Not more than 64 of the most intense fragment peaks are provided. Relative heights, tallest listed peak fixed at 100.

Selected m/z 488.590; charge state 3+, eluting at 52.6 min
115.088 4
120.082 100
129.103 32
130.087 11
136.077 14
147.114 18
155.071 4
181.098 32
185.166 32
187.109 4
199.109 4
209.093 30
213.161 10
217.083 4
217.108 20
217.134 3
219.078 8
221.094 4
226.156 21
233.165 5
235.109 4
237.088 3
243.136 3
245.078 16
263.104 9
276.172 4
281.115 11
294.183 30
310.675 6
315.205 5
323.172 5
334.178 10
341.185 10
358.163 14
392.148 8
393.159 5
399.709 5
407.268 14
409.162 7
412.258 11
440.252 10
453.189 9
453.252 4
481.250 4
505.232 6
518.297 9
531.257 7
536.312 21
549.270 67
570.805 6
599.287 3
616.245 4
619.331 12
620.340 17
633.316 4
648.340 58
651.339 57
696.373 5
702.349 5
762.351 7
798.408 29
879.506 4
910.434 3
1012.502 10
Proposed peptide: EPPKDVFDELFK (99%)
Modified residues: none; Chemical formula: C69H102N14O21; Theoretical neutral mass: 1462.7344 Da; Protein: Gamma-parvin (PARVG, Q9HBI0); Location: 192-203; Taxon: Homo sapiens
Explained peaks:
147.114 y1
294.183 y2
407.268 y3
536.312 y4
651.339 y5
798.408 y6
399.709 y6(2+)
1012.502 y8
570.805 y9(2+)
619.331 y10(2+)
129.103 y1-H2O
130.087 y1-NH3
276.172 y2-H2O
518.297 y4-H2O
209.093 b2-H2O
549.270 b5-H2O
648.340 b6-H2O
910.434 b8-H2O
199.109 a2
217.083 int(DE-CO)
226.156 int(PK)
235.109 int(FD-CO)
243.136 int(EL)
245.078 int(DE)
263.104 int(FD)
341.185 int(PKD)
358.163 int(DEL)
392.148 int(FDE)
440.252 int(PKDV)
505.232 int(FDEL)
702.349 int(PKDVFD)
120.082 Imm-F

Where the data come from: The biological material was derived from Homo sapiens. Dissociation method: HCD.